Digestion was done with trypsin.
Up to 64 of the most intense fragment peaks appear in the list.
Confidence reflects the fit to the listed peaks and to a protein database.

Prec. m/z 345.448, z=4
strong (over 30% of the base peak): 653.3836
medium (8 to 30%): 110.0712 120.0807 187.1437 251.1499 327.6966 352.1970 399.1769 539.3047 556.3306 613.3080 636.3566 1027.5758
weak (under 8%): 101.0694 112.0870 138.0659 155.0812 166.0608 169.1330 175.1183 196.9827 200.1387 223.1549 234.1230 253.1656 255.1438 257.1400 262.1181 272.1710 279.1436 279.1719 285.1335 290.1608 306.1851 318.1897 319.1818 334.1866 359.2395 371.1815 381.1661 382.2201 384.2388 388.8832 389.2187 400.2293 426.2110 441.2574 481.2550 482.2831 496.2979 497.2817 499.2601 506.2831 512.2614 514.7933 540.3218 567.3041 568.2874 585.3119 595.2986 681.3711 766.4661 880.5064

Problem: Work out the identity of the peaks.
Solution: {"y1": 175.1183, "y2": 272.1710, "y5": 556.3306, "y6": 653.3836, "y7": 766.4661, "y8": 880.5064, "y9": 1027.5758, "y10+++": 388.8832, "b3": 352.1970, "b4": 499.2601, "b5": 613.3080, "y2-NH3": 255.1438, "y4-NH3": 482.2831, "y5-NH3": 539.3047, "y6-NH3": 636.3566, "b3-H2O": 334.1866, "b4-H2O": 481.2550, "b5-H2O": 595.2986, "a2": 187.1437, "a5": 585.3119, "int. PG": 155.0812, "int. IH-CO": 223.1549, "int. FN-CO": 234.1230, "int. IH": 251.1499, "int. HF-CO": 257.1400, "int. FN": 262.1181, "int. HF": 285.1335, "int. PGAR": 382.2201, "int. HFN": 399.1769, "int. IHFN": 512.2614, "immonium H": 110.0712, "immonium R-NH3": 112.0870, "immonium F": 120.0807}

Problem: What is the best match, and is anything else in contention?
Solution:
#1 TIHFNLPGARPR - confident, 99%